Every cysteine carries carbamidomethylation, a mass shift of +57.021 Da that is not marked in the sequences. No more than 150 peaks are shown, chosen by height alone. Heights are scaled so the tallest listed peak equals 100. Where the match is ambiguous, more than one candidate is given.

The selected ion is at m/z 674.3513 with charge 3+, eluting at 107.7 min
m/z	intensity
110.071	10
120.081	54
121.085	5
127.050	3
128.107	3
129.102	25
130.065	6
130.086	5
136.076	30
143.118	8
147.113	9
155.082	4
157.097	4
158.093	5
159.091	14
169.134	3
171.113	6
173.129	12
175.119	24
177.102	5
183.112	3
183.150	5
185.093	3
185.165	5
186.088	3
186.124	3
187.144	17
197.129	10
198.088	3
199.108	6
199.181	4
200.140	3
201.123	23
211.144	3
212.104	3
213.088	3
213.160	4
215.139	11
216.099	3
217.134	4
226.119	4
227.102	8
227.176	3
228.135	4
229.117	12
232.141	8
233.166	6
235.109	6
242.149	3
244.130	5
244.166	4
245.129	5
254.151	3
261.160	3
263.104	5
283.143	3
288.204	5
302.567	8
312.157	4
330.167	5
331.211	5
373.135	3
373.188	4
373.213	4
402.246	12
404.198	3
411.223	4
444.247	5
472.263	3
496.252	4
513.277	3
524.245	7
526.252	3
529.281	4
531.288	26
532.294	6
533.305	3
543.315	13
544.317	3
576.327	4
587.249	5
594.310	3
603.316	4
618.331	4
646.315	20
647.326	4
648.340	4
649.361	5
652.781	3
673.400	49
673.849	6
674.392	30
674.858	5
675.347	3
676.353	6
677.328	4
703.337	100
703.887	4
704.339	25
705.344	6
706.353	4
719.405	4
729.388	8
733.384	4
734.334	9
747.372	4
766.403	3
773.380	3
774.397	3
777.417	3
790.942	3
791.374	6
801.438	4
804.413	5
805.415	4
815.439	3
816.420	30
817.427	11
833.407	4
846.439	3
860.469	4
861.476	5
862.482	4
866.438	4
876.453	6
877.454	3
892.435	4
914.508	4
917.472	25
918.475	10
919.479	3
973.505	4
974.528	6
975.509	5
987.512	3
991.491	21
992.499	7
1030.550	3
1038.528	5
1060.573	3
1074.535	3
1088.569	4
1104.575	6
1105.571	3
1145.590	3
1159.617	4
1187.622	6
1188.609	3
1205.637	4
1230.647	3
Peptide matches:
- VTDKVWFDITIGDEAVGR 99%
Modifications: none
Elemental formula: C91H141N23O29
Monoisotopic mass: 2020.0266 Da
Mass error: +2.7 ppm
Explained intensity: 58%
Bonds covered: 15 of 17
Protein's organism: Tenebrio molitor
Precursor neutral mass: 2020.032 Da
Order taken from the database: V1-T2, D3-K4
What each peak is:
Imm-F	120.081
Imm-F iso1	121.085
int VG-28	129.102
int IG-28	143.118
int VG	157.097
y1-17	158.093
Imm-W	159.091
int IG	171.113
a2	173.129
y1	175.119
b2-18	183.112
int IT-28	187.144
int IT-18	197.129
b2	201.123
int IT	215.139
int AVG	228.135
int DI	229.117
y2	232.141
int FD-28	235.109
int DK	244.130
int FD	263.104
int DIT-18	312.157
int DIT	330.167
y3	331.211
int GDEA	373.135
y4	402.246
b4	444.247
b8^2	496.252
y5-18	513.277
int DKVW	529.281
y5	531.288
y5 iso1	532.294
b5	543.315
b5 iso1	544.317
b10-18^2	594.310
b10^2	603.316
y6	646.315
y7	703.337
y7 iso1	704.339
y7 iso2	705.344
y7 iso3	706.353
b6	729.388
y8	816.420
y8 iso1	817.427
b7	876.453
b7 iso1	877.454
y9	917.472
y9 iso1	918.475
y9 iso2	919.479
b8	991.491
b8 iso1	992.499
y10	1030.550
b9	1104.575
b9 iso1	1105.571
y11	1145.590
b10-18	1187.622
b10-17	1188.609
b10	1205.637

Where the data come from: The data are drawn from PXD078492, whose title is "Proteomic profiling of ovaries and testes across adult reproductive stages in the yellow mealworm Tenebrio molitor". In terms of species, the sample is from Tenebrio molitor. The sample: material: ovary; time: 1 days post-eclosion. The protease here was trypsin. Mass spectrometer: Q Exactive HF. Fragmentation method: HCD.